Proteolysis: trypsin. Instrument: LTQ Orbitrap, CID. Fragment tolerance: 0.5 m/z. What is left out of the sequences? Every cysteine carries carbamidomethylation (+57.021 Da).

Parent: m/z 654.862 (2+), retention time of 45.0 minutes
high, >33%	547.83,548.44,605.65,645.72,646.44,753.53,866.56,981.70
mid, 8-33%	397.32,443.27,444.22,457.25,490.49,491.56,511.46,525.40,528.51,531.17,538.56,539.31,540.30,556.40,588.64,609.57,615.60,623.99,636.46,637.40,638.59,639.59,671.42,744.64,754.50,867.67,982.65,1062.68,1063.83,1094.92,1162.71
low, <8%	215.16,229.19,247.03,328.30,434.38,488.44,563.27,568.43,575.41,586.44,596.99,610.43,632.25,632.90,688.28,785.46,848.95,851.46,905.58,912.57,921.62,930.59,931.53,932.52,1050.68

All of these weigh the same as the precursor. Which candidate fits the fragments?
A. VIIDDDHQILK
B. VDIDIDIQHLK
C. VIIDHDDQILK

B. Counting the matched b and y ions gives 9 for A, 17 for B and 5 for C.

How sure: confident, 99%
What each peak is: 397.32 y3 | 525.40 y4 | 638.59 y5 | 753.53 y6 | 866.56 y7 | 981.70 y8 | 491.56 y8^2 | 547.83 y9^2 | 605.65 y10^2 | 215.16 b2 | 328.30 b3 | 443.27 b4 | 556.40 b5 | 671.42 b6 | 912.57 b8 | 1162.71 b10 | 645.72 precursor-H2O^2 | 444.22 b4 iso1 | 639.59 y5 iso1 | 754.50 y6 iso1 | 867.67 y7 iso1 | 982.65 y8 iso1